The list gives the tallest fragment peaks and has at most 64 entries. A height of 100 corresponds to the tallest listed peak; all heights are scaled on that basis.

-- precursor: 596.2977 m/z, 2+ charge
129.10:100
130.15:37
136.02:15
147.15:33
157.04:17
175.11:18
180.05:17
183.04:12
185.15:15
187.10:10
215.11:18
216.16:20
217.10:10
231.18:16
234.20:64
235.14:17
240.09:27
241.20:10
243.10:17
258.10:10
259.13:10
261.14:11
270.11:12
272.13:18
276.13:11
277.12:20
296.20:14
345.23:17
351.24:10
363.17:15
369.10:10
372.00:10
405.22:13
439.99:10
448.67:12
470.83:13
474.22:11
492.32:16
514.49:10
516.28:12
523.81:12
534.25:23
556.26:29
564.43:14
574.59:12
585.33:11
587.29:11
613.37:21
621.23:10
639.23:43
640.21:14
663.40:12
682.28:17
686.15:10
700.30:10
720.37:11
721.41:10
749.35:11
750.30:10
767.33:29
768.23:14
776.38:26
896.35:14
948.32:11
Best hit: (-nh3)-QALEKFEESK [0.99]
Modified residues: ammonia loss on the N-terminus
Formula: C53H82N12O19
Theoretical neutral mass: 1190.5819 Da
Error: -0.9 ppm
Bonds covered: 8 of 9
Peak annotations:
129.10:100 (y1-18)
130.15:37 (unassigned)
136.02:15 (unassigned)
147.15:33 (y1)
157.04:17 (unassigned)
175.11:18 (unassigned)
180.05:17 (unassigned)
183.04:12 (b2)
185.15:15 (unassigned)
187.10:10 (unassigned)
215.11:18 (unassigned)
216.16:20 (y2-18)
217.10:10 (unassigned)
231.18:16 (unassigned)
234.20:64 (y2)
235.14:17 (unassigned)
240.09:27 (unassigned)
241.20:10 (unassigned)
243.10:17 (unassigned)
258.10:10 (unassigned)
259.13:10 (unassigned)
261.14:11 (unassigned)
270.11:12 (unassigned)
272.13:18 (unassigned)
276.13:11 (unassigned)
277.12:20 (unassigned)
296.20:14 (b3)
345.23:17 (y3-18)
351.24:10 (unassigned)
363.17:15 (y3)
369.10:10 (unassigned)
372.00:10 (unassigned)
405.22:13 (unassigned)
439.99:10 (unassigned)
448.67:12 (unassigned)
470.83:13 (unassigned)
474.22:11 (y4-18)
492.32:16 (y4)
514.49:10 (unassigned)
516.28:12 (unassigned)
523.81:12 (unassigned)
534.25:23 (unassigned)
556.26:29 (unassigned)
564.43:14 (unassigned)
574.59:12 (unassigned)
585.33:11 (unassigned)
587.29:11 (prec-18^2+)
613.37:21 (unassigned)
621.23:10 (unassigned)
639.23:43 (y5)
640.21:14 (y5 M+1)
663.40:12 (unassigned)
682.28:17 (b6-18)
686.15:10 (unassigned)
700.30:10 (b6)
720.37:11 (unassigned)
721.41:10 (unassigned)
749.35:11 (unassigned)
750.30:10 (unassigned)
767.33:29 (y6)
768.23:14 (y6 M+1)
776.38:26 (unassigned)
896.35:14 (y7)
948.32:11 (unassigned)

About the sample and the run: Sampled organism(s): Rattus norvegicus. The measurements were made on Orbitrap Fusion Lumos. Fragment tolerance: 0.5 m/z.